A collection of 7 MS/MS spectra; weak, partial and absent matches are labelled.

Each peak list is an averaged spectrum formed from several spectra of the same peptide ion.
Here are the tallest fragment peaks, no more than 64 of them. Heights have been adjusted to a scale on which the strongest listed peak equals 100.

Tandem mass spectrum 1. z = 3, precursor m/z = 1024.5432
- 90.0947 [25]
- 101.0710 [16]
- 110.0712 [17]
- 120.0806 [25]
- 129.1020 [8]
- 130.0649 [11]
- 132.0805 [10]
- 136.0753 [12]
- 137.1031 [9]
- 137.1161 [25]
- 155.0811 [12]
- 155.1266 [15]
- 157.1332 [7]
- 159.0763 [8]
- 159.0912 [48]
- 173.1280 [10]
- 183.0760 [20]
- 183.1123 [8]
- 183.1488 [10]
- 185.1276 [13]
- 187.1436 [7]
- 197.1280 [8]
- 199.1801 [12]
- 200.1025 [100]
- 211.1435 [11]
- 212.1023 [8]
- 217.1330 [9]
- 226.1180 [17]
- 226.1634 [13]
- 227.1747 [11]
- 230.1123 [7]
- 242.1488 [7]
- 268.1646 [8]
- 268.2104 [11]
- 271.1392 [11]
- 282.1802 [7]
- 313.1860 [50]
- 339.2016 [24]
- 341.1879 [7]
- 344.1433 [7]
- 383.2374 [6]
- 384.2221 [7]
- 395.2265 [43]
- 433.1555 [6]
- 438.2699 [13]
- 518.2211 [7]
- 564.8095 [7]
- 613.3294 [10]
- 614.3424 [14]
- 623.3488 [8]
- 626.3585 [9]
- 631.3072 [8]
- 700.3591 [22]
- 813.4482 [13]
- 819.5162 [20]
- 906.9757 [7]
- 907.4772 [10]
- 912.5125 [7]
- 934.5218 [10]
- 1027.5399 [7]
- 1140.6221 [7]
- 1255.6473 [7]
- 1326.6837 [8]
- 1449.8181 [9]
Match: NPEAMAASLK(+8.01)AQLLADLADLDVLSTEDLK(+8.01) 0.90
Mods: a heavy SILAC label on K10 and a heavy SILAC label on K29; Intensity explained: 18%; Order not shown by the fragments: N1-P2, E3-L17, T25-E26
Annotation:
155.1266 y1+
268.2104 y2+
383.2374 y3+
613.3294 y5+
700.3591 y6+
813.4482 y7+
912.5125 y8+
1027.5399 y9+
1140.6221 y10+
1255.6473 y11+
1326.6837 y12+
212.1023 b2+
137.1161 y1-H2O+
101.0710 immonium Q

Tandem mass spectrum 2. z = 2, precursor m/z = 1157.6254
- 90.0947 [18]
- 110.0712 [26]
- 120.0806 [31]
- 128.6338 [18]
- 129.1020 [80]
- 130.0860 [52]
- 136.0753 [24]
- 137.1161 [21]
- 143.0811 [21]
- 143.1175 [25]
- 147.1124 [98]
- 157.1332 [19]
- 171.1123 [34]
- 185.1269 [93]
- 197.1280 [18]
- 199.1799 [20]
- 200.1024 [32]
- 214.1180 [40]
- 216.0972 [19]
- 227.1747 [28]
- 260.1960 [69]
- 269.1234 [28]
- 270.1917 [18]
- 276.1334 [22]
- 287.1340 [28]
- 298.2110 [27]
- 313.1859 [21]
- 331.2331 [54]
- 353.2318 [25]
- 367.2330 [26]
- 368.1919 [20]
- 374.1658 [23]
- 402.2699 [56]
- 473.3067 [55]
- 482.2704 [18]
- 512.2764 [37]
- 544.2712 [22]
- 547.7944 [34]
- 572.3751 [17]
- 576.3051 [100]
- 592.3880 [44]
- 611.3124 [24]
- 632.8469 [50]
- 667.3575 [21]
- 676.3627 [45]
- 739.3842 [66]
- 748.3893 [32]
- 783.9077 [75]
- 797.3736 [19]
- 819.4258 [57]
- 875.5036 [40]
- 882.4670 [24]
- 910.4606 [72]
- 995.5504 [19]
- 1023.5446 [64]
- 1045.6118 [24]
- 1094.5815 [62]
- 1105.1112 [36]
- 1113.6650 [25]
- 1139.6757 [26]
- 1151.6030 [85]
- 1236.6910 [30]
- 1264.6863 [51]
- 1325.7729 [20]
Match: RLM(+57.02)EEEGILAGISSGAAVAAALK 0.65; alternatively RLMEE(+57.02)EGILAGISSGAAVAAALK 0.05; alternatively RLMEEE(+57.02)GILAGISSGAAVAAALK 0.05; alternatively RLME(+57.02)EEGILAGISSGAAVAAALK 0.05
Annotation (top candidate):
147.1124 y1+
260.1960 y2+
331.2331 y3+
402.2699 y4+
473.3067 y5+
572.3751 y6+
270.1917 b2+
129.1020 y1-H2O+
130.0860 y1-NH3+

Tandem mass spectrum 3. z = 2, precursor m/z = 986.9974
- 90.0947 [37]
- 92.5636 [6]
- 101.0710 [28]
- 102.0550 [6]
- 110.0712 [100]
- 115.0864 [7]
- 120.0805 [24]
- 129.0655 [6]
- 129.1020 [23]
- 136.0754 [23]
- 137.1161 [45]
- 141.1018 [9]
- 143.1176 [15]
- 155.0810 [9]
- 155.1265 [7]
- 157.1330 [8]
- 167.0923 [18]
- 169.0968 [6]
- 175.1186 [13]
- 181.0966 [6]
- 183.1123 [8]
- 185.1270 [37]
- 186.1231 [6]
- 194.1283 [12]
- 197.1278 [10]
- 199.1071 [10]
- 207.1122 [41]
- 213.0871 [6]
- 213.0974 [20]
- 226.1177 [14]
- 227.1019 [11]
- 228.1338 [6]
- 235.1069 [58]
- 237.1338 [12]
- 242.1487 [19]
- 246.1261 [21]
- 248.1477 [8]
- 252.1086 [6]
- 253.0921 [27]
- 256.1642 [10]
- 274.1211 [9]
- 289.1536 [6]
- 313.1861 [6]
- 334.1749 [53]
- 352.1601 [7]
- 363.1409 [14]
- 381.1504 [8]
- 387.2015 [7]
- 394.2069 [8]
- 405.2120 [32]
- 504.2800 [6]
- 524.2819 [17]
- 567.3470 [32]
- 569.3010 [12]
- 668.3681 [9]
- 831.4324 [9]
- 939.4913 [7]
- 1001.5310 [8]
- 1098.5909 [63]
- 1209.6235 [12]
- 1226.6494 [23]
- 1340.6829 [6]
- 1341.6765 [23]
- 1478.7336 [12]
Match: SFVAVHN(+0.98)QPGLYVGQ(+0.98)QAR 0.25; alternatively SFVAVHN(+0.98)QPGLYVGQQ(+0.98)AR 0.20; alternatively SFVAVHN(+0.98)Q(+0.98)PGLYVGQQAR 0.15; alternatively SFVAVHNQPGLYVGQ(+0.98)Q(+0.98)AR 0.10
Annotation (top candidate):
175.1186 y1+
235.1069 b2+
334.1749 b3+
405.2120 b4+
504.2800 b5+
387.2015 b4-H2O+
207.1122 a2+
352.1601 int VHN(+0.98)
381.1504 int HN(+0.98)Q
101.0710 immonium Q
110.0712 immonium H
120.0805 immonium F
136.0754 immonium Y

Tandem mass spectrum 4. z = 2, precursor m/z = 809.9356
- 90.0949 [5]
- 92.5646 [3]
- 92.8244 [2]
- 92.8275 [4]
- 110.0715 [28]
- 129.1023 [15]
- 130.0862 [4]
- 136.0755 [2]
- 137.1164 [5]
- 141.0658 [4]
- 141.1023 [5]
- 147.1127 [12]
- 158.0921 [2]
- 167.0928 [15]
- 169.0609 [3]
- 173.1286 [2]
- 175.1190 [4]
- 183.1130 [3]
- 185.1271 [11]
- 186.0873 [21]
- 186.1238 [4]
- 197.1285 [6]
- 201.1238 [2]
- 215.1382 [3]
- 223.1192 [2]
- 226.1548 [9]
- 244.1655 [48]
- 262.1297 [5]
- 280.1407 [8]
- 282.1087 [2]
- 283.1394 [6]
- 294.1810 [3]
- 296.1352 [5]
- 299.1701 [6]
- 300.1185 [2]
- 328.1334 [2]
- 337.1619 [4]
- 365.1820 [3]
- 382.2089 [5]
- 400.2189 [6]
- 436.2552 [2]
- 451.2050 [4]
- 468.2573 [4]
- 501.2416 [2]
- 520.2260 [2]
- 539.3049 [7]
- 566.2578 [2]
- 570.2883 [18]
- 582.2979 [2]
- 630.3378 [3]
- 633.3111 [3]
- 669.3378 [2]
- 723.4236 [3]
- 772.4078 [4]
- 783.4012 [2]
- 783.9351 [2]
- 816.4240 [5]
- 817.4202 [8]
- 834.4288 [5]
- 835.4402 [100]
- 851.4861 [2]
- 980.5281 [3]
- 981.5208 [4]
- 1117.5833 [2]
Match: ANITVNK(+8.01)NSVPNDPK 0.99
Mods: a heavy SILAC label on K7; Intensity explained: 32%; Order not shown by the fragments: A1-N2, V5-V10, P11-D13
Annotation:
147.1127 y1+
244.1655 y2+
570.2883 y5+
186.0873 b2+
299.1701 b3+
400.2189 b4+
129.1023 y1-H2O+
130.0862 y1-NH3+
226.1548 y2-H2O+
169.0609 b2-NH3+
382.2089 b4-H2O+
158.0921 a2+

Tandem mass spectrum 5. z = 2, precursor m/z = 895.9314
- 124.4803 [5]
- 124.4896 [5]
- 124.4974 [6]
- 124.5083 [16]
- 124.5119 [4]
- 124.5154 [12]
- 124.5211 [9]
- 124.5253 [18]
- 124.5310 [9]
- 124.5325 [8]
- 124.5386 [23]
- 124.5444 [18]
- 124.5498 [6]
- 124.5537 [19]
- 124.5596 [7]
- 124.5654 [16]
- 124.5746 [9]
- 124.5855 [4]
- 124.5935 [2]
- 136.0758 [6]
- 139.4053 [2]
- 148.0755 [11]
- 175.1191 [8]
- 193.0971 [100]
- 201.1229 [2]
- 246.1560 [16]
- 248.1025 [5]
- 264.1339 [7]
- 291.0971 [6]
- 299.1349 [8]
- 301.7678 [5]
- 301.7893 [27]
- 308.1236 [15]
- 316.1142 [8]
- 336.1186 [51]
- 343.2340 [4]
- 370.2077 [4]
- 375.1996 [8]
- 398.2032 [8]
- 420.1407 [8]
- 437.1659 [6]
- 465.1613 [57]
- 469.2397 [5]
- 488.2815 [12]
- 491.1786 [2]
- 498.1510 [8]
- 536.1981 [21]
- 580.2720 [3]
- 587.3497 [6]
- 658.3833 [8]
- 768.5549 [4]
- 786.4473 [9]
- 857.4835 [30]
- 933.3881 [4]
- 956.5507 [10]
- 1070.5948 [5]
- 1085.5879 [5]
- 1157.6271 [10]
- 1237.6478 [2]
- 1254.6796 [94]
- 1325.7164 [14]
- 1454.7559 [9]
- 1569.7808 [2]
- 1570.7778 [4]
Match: (+58.01)-YDEAPSNVAQAVIEAR 0.99
Mods: carboxymethylation on the N-terminus; Intensity explained: 34%; Order not shown by the fragments: none
Annotation:
175.1191 y1+
246.1560 y2+
375.1996 y3+
488.2815 y4+
587.3497 y5+
658.3833 y6+
786.4473 y7+
857.4835 y8+
956.5507 y9+
1070.5948 y10+
1157.6271 y11+
1254.6796 y12+
1325.7164 y13+
1454.7559 y14+
1569.7808 y15+
1237.6478 y12-NH3+
299.1349 int PSN
316.1142 int DEA
370.2077 int VAQA
398.2032 int PSNV
469.2397 int PSNVA
136.0758 immonium Y
1570.7778 y15+ isotope

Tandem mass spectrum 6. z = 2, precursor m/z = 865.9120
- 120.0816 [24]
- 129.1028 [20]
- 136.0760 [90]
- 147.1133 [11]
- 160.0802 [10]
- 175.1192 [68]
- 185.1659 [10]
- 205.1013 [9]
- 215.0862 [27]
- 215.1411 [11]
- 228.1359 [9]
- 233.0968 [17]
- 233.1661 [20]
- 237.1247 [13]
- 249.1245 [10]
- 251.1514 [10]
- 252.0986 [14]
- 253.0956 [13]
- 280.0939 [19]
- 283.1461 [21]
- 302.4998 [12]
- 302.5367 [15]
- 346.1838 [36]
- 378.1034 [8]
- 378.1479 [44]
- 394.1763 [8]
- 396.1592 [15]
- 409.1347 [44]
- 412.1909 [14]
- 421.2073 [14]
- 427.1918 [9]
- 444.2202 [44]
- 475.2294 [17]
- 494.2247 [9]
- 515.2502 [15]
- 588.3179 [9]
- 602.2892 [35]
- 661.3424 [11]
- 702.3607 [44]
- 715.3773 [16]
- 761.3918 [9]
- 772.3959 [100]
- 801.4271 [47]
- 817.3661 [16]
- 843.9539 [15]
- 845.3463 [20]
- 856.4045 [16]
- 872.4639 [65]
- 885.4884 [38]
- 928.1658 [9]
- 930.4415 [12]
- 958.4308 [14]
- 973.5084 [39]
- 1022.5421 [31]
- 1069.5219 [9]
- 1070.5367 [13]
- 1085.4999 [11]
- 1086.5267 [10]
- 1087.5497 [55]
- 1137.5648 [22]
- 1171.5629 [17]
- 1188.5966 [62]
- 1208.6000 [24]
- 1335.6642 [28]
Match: (+45.99)-YAEIADHLGLSAPGDR 0.99
Mods: methylthio (MMTS) blocking on the N-terminus; Intensity explained: 34%; Order not shown by the fragments: A2-E3, P13-D15
Annotation:
175.1192 y1+
444.2202 y4+
515.2502 y5+
602.2892 y6+
715.3773 y7+
772.3959 y8+
885.4884 y9+
1022.5421 y10+
1137.5648 y11+
1208.6000 y12+
661.3424 y13++
761.3918 y15++
427.1918 y4-NH3+
253.0956 a2+
136.0760 immonium Y

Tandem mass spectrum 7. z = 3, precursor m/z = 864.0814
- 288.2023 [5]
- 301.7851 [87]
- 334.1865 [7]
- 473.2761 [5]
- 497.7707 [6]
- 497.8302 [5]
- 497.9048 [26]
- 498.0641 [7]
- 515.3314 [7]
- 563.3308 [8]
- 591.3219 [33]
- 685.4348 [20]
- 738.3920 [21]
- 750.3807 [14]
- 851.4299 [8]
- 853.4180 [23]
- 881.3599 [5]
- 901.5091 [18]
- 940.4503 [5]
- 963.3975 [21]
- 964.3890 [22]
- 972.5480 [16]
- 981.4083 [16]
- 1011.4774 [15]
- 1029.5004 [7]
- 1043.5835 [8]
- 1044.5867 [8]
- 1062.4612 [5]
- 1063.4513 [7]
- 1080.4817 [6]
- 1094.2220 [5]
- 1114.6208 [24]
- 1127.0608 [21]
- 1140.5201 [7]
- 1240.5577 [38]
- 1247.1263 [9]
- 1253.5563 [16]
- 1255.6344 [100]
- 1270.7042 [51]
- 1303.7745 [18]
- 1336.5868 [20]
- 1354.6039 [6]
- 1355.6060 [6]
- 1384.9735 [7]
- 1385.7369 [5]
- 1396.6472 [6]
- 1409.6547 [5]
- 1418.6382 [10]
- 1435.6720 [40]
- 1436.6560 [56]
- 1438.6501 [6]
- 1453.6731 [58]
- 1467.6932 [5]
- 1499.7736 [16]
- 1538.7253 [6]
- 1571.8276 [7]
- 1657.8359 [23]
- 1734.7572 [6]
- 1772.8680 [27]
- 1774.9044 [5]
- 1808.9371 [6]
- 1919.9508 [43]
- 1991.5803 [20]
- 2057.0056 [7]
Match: GVTPVHFDS(+79.97)ANDGVAAASEAVNLLR 0.85; alternatively GVT(+79.97)PVHFDSANDGVAAASEAVNLLR 0.10
Mods: phosphorylation on S9; Intensity explained: 24%; Order not shown by the fragments: G1-H6, S9-A10, G13-V14, S18-E19, A20-V21, N22-L23, L24-R25
Annotation (top candidate):
288.2023 y2+
515.3314 y4+
685.4348 y6+
901.5091 y8+
972.5480 y9+
1043.5835 y10+
1114.6208 y11+
1270.7042 y13+
1385.7369 y14+
1499.7736 y15+
591.3219 b6+
738.3920 b7+
853.4180 b8+
563.3308 a6+
334.1865 int PVH
1044.5867 y10+ isotope

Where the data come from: The sample was taken from Escherichia coli. How were the ions fragmented? By HCD.